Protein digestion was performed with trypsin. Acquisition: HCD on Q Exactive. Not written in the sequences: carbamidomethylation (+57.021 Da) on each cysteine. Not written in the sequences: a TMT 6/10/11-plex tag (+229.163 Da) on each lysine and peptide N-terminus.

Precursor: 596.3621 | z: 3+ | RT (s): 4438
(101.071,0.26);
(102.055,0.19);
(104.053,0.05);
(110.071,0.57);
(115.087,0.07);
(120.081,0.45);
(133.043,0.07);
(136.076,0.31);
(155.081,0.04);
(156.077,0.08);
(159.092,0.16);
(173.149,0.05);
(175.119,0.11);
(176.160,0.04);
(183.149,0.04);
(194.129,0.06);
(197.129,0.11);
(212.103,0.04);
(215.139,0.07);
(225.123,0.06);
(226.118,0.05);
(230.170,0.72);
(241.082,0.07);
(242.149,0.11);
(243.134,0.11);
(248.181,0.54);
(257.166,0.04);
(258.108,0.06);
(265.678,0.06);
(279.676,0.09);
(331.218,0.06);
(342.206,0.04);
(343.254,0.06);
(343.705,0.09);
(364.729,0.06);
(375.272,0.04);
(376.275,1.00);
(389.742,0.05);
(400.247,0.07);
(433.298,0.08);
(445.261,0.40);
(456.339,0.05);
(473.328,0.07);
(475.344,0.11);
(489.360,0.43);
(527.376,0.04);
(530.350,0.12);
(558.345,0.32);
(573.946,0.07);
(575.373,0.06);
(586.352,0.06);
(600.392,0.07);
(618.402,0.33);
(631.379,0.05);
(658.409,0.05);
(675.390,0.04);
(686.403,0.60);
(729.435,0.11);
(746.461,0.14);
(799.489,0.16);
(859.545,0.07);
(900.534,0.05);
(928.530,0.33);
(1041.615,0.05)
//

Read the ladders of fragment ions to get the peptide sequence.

The precursor sits at m/z 596.3621 with charge 3+, so the neutral mass is 1786.064 Da.

y ladder, starting at 19.018 for water plus a proton, read from the C-terminus:
y1 376.275: +357.257 = K(+229.16)
y2 489.360: +113.085 = L/I
y3 618.402: +129.042 = E
y4 746.461: +128.059 = Q
y5 859.545: +113.084 = L/I
The last y ion falls 927.53 short of MH+, which corresponds to an unread stretch

b series, N-terminal end first, starting from the mass of a proton (1.007):
b1 331.218: +330.211 = T with the terminal +229.16
b2 445.261: +114.043 = N
b3 558.345: +113.084 = L/I
b4 686.403: +128.058 = Q
b5 799.489: +113.086 = L/I
b6 928.530: +129.041 = E
b7 1041.615: +113.085 = L/I

Match = TNIQLELQELK, mass (calc.) = 1786.061 Da. The masses do not tell L from I, so that choice is not read from the ladders.

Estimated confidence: 0.99
Annotated peaks:
376.275: y1
230.170: intact tag
686.403: b4
489.360: y2
445.261: b2
618.402: y3
928.530: b6
558.345: b3
101.071: imm. Q
102.055: imm. E
799.489: b5
746.461: y4
530.350: a3
243.134: internal LE
242.149: internal IQ
729.435: y4-17
215.139: internal LE-28
859.545: y5
600.392: y3-18
225.123: internal LE-18
364.729: y4-18^2
258.108: internal QE
331.218: b1
658.409: a4
900.534: a6
1041.615: b7